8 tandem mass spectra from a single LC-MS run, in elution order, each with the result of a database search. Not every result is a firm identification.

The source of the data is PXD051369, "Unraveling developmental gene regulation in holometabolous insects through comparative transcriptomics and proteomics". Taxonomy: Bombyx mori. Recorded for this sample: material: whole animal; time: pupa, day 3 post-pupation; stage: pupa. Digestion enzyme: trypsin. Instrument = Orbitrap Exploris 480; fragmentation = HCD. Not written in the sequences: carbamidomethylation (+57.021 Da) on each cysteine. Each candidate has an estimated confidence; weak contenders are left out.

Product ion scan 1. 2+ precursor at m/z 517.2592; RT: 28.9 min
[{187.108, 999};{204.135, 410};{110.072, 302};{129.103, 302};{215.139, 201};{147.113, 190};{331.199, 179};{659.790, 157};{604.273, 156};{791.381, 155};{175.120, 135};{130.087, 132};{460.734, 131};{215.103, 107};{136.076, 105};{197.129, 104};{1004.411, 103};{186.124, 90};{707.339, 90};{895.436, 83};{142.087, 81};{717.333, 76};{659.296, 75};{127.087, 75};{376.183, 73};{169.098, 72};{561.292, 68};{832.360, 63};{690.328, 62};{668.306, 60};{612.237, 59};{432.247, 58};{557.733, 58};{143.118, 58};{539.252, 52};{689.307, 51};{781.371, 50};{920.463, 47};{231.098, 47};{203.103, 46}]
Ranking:
#1 EITEETPSK | secure
Elemental formula: C43H72N10O19
Explained intensity: 25%
Bond coverage: 6 of 8
Neutral mass: 1032.504 Da
Assignments: 129.103 [y1-H2O] | 130.087 [y1-NH3] | 147.113 [y1] | 215.139 [a2] | 331.199 [y3] | 432.247 [y4] | 561.292 [y5] | 690.328 [y6] | 791.381 [y7]

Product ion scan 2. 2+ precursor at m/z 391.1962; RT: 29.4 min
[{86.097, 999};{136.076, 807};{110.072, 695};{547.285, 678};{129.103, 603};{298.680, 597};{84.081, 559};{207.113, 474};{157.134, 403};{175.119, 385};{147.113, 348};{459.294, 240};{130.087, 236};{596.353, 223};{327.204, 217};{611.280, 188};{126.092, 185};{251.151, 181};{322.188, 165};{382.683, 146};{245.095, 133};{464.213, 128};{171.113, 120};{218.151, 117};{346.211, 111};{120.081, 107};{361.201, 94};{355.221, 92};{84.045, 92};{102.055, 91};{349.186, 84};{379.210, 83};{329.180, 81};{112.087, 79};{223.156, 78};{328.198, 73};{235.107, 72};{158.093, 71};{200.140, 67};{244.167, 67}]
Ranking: no confident match
Neutral mass: 780.378 Da

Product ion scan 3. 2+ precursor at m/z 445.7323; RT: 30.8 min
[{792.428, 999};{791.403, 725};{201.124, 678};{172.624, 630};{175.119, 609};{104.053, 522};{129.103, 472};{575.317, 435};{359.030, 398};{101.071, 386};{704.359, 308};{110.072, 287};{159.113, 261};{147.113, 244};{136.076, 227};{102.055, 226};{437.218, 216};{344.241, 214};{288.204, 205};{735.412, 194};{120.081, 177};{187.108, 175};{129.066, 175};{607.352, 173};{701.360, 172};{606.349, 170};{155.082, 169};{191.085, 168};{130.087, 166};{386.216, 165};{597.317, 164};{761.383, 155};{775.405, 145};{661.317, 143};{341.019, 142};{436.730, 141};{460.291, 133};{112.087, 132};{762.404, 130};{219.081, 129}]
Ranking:
#1 VSESAIER | probable
Elemental formula: C36H63N11O15
Explained intensity: 22%
Bond coverage: 3 of 7
Neutral mass: 889.450 Da
Assignments: 102.055 [imm(E)] | 112.087 [imm(R-NH3)] | 159.113 [a2] | 175.119 [y1] | 187.108 [b2] | 436.730 [precursor-H2O^2+] | 437.218 [precursor-NH3^2+] | 575.317 [y5] | 704.359 [y6]

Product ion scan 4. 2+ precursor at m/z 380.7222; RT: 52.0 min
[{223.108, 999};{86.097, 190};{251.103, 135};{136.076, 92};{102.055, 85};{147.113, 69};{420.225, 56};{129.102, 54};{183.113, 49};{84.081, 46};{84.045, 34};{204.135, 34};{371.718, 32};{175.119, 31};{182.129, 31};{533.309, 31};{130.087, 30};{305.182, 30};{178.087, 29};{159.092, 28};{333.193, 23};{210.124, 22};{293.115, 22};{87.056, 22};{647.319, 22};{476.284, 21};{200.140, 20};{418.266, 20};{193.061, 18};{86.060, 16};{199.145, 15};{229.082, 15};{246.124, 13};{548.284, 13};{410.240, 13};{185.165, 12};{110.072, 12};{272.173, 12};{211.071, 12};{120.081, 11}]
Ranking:
#1 QVITGSR | uncertain
Neutral mass: 759.430 Da
Assignments: 84.045 [imm(Q-NH3)] | 86.097 [imm(L/I)] | 175.119 [y1] | 200.140 [a2] | 210.124 [b2-H2O] | 371.718 [precursor-H2O^2+] | 420.225 [y4] | 533.309 [y5]

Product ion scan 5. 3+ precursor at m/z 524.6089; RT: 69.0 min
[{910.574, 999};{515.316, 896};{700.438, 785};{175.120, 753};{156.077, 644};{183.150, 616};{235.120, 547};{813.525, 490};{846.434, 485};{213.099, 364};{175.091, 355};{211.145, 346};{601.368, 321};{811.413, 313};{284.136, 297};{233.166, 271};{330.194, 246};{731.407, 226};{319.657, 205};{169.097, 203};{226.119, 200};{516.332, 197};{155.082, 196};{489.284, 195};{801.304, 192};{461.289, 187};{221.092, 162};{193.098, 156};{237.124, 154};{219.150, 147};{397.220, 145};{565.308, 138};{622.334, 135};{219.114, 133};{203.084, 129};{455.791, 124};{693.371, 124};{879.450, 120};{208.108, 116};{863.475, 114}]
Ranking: unassigned
Neutral mass: 1570.805 Da

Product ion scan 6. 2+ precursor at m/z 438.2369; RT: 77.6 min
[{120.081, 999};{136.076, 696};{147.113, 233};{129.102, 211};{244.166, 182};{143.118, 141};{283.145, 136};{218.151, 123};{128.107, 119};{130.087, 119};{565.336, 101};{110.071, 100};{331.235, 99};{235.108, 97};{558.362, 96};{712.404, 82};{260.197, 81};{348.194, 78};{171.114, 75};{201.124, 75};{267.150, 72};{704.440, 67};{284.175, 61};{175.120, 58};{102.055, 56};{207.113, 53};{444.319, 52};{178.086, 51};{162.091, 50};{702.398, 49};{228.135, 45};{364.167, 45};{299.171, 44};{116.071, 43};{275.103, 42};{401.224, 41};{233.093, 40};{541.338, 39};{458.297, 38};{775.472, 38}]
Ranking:
#1 YFSFIAK | probable
Elemental formula: C45H62N8O10
Explained intensity: 64%
Bond coverage: 5 of 6
Neutral mass: 874.459 Da
Assignments: 120.081 [imm(F)] | 129.102 [y1-H2O] | 130.087 [y1-NH3] | 136.076 [imm(Y)] | 147.113 [y1] | 201.124 [y2-NH3] | 207.113 [int(FS-CO)] | 218.151 [y2] | 235.108 [int(FS)] | 283.145 [a2] | 331.235 [y3] | 348.194 [y6-NH3^2+] | 565.336 [y5] | 712.404 [y6]

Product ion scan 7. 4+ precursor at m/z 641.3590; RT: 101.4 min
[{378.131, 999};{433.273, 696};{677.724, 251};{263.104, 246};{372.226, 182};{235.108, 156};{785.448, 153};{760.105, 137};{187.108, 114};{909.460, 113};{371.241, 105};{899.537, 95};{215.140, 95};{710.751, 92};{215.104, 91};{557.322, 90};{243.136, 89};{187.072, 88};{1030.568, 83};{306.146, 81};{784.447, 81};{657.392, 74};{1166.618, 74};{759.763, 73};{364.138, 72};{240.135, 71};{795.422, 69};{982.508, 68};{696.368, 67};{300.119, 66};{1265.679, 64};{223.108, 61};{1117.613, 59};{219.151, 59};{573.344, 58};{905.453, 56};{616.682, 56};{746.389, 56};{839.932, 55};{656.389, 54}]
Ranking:
#1 EGVFVLAASNRPDIIDPAVLRPGR | outside chance
Neutral mass: 2561.407 Da
Assignments: 187.072 [b2] | 433.273 [y8^2+] | 677.724 [y19^3+] | 710.751 [y20^3+] | 759.763 [y21^3+] | 1030.568 [b20-H2O^2+] | 1117.613 [b21^2+]
Likely co-fragmented peptide: YSMLQVWPVR (2+), giving 371.241 [y3] | 557.322 [y4] | 656.389 [y5] | 784.447 [y6]

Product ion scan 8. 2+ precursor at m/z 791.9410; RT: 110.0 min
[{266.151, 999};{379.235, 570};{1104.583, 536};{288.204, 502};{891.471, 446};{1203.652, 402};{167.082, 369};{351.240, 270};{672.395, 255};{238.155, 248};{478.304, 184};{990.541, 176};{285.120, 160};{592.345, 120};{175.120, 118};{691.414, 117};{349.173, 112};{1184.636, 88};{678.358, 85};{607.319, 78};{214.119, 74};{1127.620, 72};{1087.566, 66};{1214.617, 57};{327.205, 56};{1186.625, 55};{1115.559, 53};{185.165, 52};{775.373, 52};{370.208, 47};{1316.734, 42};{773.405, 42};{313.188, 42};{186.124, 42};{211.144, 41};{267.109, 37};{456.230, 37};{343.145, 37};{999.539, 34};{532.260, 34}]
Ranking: unknown
Neutral mass: 1581.867 Da